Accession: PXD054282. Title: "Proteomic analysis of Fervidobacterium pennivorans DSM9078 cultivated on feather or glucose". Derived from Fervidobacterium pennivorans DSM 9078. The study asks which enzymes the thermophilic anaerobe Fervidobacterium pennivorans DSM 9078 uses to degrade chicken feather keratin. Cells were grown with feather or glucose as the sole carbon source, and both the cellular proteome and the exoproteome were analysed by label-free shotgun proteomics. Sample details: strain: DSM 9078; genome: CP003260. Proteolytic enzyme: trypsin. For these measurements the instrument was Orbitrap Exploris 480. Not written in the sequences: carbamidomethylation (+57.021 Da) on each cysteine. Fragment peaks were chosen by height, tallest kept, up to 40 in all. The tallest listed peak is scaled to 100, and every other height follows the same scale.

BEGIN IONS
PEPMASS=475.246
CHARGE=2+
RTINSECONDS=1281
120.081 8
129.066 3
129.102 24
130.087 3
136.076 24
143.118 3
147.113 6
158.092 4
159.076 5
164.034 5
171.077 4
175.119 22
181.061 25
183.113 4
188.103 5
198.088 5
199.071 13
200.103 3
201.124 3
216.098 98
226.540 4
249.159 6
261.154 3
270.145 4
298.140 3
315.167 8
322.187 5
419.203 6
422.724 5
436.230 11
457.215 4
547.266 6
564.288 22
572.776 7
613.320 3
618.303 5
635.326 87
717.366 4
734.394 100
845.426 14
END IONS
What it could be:
- SQVAQNFR | confident, 99%
Chemical formula: C40H64N14O13; Bonds covered: 6 of 7; From protein: Prepilin-type N-terminal cleavage/methylation domain-containing protein (Ferpe_0619, H9UB55); Residues: 38-45; Taxon: Fervidobacterium pennivorans; Neutral mass: 948.477 Da
Marked peaks:
immonium F: 120.081
y(1)-17: 158.092
y(1): 175.119
a(2): 188.103
b(2)-18: 198.088
b(2)-17: 199.071
int(AQ): 200.103
b(2): 216.098
b(3)-17: 298.140
b(3): 315.167
y(2): 322.187
y(3)-17: 419.203
y(3): 436.230
y(4)-17: 547.266
y(4): 564.288
y(5)-17: 618.303
y(5): 635.326
y(6)-17: 717.366
y(6): 734.394
y(7)-17: 845.426